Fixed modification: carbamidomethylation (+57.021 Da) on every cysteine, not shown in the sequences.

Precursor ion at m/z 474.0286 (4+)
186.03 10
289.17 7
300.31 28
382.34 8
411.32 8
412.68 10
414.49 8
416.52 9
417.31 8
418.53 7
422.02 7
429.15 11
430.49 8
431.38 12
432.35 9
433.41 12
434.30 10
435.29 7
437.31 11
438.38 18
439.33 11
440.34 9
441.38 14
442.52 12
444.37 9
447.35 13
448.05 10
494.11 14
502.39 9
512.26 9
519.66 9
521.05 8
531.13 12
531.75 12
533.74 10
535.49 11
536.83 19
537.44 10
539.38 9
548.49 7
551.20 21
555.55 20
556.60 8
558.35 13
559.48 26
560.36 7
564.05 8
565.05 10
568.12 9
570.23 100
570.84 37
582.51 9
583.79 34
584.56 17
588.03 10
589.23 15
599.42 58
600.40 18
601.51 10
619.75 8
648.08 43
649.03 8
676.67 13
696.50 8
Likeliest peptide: unknown

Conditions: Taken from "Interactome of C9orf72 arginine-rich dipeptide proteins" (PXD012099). The analysed material came from Drosophila melanogaster. Sample conditions: material: brain (adult neurons); genotype: elavGS-driven polyPR (90-100 repeats) with GSTAP tag; treatment: bait: polyPR; extract: tandem affinity purification (GSTAP). Cleavage enzyme: trypsin. How were the spectra acquired? On LTQ Orbitrap Velos, using CID. Fragment m/z values are accurate only to about 0.5.